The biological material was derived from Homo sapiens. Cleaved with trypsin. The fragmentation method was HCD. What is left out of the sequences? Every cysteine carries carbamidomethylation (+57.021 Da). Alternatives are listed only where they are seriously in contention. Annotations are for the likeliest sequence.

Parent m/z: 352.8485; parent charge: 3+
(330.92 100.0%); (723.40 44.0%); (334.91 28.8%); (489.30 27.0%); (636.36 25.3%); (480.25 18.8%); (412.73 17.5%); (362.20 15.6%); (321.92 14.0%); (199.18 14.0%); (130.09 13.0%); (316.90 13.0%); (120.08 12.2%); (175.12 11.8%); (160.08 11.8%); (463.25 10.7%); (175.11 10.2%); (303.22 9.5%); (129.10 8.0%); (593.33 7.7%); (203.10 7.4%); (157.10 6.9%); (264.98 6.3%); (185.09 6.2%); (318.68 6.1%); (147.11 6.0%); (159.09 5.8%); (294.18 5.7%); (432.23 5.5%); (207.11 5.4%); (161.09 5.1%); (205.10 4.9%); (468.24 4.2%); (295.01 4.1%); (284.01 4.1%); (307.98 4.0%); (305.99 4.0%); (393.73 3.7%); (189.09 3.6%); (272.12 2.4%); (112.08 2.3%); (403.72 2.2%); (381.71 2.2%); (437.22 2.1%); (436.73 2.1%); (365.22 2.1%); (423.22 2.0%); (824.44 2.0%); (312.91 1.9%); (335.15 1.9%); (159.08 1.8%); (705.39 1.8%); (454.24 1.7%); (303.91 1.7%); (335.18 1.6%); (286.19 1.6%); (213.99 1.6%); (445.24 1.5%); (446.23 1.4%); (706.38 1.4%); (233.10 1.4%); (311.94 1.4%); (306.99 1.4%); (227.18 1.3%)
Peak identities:
* 175.12 = y1 +R
* 303.22 = y2 +K
* 489.30 = y3 +W
* 636.36 = y4 +F
* 318.68 = y4(2+)
* 723.40 = y5 +S
* 362.20 = y5(2+)
* 824.44 = y6 +T
* 412.73 = y6(2+)
* 463.25 = y7(2+) +T
* 233.10 = b2 +MT
* 286.19 = y2-17
* 705.39 = y5-18
* 706.38 = y5-17
* 403.72 = y6-18(2+)
* 454.24 = y7-18(2+)
* 205.10 = a2
* 120.08 = imm F
* 159.09 = imm W
Sequence: MTTSFWKR [99%]
Modified residues: none
Molecular formula: C48H73N13O12S
Matched intensity: 36%
Backbone bonds with an ion: 7 of 7
Source protein: Large ribosomal subunit protein bL35m (MRPL35, Q9NZE8)
Species: Homo sapiens
Neutral mass: 1055.524 Da
Order taken from the database: none